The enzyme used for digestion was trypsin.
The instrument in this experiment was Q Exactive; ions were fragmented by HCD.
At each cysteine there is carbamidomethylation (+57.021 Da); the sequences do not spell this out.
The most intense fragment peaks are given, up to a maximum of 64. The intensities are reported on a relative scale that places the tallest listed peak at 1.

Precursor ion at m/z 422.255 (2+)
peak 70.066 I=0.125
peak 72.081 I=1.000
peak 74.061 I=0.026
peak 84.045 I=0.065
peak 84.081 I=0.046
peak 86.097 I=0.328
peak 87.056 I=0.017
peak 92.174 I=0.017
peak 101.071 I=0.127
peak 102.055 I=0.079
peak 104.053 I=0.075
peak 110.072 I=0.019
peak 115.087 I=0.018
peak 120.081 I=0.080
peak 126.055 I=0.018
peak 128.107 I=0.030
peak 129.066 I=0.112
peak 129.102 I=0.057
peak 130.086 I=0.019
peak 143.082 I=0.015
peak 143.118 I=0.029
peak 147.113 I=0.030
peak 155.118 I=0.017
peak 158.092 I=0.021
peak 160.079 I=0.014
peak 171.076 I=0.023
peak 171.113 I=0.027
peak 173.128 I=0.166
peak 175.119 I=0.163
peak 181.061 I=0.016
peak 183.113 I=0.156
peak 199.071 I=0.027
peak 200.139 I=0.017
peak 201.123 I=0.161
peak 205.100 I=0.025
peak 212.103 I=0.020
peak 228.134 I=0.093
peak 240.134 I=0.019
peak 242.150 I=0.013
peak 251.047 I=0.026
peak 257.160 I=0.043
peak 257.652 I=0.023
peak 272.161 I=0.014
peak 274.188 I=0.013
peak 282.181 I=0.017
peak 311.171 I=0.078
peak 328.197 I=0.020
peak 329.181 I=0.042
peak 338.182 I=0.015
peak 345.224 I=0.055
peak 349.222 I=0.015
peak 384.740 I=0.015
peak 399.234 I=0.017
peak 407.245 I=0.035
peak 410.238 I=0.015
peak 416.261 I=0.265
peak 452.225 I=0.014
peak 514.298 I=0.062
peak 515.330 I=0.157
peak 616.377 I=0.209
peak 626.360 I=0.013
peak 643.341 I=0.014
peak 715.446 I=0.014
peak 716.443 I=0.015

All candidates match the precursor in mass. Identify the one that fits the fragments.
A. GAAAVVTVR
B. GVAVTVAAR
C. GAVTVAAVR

C, GAVTVAAVR. b and y ions matched in the spectrum: 4 for A, 4 for B and 10 for C.

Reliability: 99%
Marked peaks: y1 175.119; y2 274.188; y3 345.224; y4 416.261; y5 515.330; y6 616.377; y7 715.446; b2 129.066; b3 228.134; b4 329.181; y1-NH3 158.092; y2-NH3 257.160; y3-NH3 328.197; y4-NH3 399.234; y7-H2O++ 349.222; y8-H2O++ 384.740; b4-H2O 311.171; b5-H2O 410.238; a2 101.071; a3 200.139; internal-AA-CO 115.087; internal-AA 143.082; internal-AV-CO 143.118; internal-AV 171.113; internal-VT-CO 173.128; internal-VT-H2O 183.113; internal-VT 201.123; internal-VAA 242.150; internal-AVT 272.161; immonium V 72.081; immonium T 74.061